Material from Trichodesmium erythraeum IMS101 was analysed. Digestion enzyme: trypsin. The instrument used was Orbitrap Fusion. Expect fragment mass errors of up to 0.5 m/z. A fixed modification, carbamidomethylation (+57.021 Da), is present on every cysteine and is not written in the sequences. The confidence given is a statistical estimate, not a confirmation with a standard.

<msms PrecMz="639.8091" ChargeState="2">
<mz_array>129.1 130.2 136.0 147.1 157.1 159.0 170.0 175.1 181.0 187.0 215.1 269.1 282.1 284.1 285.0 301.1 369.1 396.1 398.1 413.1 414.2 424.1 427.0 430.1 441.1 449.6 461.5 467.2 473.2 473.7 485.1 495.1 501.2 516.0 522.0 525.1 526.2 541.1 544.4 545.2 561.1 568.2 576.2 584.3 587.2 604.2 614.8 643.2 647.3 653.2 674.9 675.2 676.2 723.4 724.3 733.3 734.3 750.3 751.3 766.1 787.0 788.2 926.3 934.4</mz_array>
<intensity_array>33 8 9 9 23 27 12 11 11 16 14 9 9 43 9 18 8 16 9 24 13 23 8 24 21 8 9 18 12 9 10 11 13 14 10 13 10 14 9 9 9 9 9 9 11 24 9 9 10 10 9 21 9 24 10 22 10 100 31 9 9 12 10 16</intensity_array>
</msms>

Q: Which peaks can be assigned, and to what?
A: y1 at 147.1, y3 at 424.1, y4 at 525.1, y6 at 653.2, y7 at 750.3, b2 at 301.1, b3 at 430.1, y1-18 at 129.1, y7-17 at 733.3, b2-17 at 284.1, b3-17 at 413.1, a4 at 501.2, immonium Y at 136.0, y7-17 13C at 734.3, y7 13C at 751.3

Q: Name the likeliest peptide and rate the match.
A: WNEVPGATNYK [99%]

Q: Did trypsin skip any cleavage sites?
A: Zero.

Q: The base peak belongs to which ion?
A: Peak at m/z 750.3, assigned y7: the last 7 residues (PGATNYK), charge 1+.

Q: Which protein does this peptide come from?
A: Tetratricopeptide repeat protein (Tery_0568, Q118Q9), residues 151 to 161.

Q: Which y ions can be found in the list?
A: y1, y3, y4, y6 and y7.